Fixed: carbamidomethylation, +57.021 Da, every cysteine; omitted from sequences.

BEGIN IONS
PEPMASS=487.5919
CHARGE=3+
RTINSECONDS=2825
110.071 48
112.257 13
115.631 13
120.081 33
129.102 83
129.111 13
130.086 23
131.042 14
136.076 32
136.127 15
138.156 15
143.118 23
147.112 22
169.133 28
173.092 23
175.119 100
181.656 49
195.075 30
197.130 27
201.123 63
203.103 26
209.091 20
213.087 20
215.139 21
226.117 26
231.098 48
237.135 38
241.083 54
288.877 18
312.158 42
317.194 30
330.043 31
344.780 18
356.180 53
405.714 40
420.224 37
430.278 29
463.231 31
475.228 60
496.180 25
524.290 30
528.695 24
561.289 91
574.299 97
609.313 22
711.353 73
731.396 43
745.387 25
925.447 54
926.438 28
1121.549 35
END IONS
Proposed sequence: PNKPVDVHVEGNR, 99%
Precursor error: +0.5 ppm; Intensity explained: 46%; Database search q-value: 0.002; Protein match: Beta sliding clamp (dnaN, P9WNU1); Location: 94-106; Protein's organism: Mycobacterium tuberculosis; Cleavage: one end was not made by the enzyme
Peaks accounted for: y1 175.119, y4 475.228, y5 574.299, y6 711.353, y6²⁺ 356.180, y7²⁺ 405.714, y8 925.447, y8²⁺ 463.231, y10²⁺ 561.289, b2-NH3 195.075, b4-NH3 420.224, internal-PV-CO 169.133, internal-PV 197.130, internal-VH 237.135, internal-PVD 312.158, imm H 110.071

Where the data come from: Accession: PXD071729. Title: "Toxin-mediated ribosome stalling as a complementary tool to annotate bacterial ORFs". The sample under study is from Mycobacterium tuberculosis H37Rv. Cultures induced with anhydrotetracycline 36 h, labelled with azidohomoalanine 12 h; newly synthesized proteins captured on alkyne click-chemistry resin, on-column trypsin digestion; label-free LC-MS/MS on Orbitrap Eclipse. Protease used: trypsin. Instrument used: Orbitrap Eclipse.